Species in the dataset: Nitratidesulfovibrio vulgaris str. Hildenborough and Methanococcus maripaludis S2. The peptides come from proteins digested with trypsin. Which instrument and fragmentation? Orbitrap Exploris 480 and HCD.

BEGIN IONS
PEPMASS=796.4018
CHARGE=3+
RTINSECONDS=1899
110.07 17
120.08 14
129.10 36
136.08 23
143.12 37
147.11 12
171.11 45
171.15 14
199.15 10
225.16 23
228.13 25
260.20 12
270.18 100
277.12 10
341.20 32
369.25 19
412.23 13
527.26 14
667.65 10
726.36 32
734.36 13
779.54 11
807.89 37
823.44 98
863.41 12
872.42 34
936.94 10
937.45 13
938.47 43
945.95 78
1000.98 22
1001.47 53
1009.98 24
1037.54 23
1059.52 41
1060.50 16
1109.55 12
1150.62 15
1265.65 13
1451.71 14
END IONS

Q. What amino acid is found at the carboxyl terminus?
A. K, lysine.

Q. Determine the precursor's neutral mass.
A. A neutral mass of 2386.184 Da follows from (m/z − 1.00728) × 3.

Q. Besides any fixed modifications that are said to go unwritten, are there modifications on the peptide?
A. The answer is no.

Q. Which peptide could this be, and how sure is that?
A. {"GLVVQFEYGEDLVDPAKADHGK": 0.99}

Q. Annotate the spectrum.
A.
b3: 270.18
y8: 823.44
y17++: 945.95
y18-NH3++: 1001.47
b2: 171.11
y9: 938.47
y19++: 1059.52
y15++: 807.89
a2: 143.12
y1-H2O: 129.10
y16++: 872.42
y3: 341.20
y14++: 726.36
VQ internal: 228.13
y18++: 1009.98
y10: 1037.54
imm(Y): 136.08
y18-H2O++: 1000.98
b4: 369.25
imm(H): 110.07
y11: 1150.62
y5: 527.26
VV-CO internal: 171.15
imm(F): 120.08
y14: 1451.71
y8++: 412.23
y12: 1265.65
y17-NH3++: 937.45
y16-H2O++: 863.41
y1: 147.11
FE internal: 277.12
VV internal: 199.15
y17-H2O++: 936.94

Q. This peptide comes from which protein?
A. DNA-directed RNA polymerase subunit Rpo1N (rpoA1, Q6LXI8, Methanococcus maripaludis), residues 851 to 872.

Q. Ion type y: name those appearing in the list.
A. y1, y3, y5, y8, y9, y10, y11, y12, y14, y15, y16, y17, y18 and y19.

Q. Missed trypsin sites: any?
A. Yes, 1: after K17.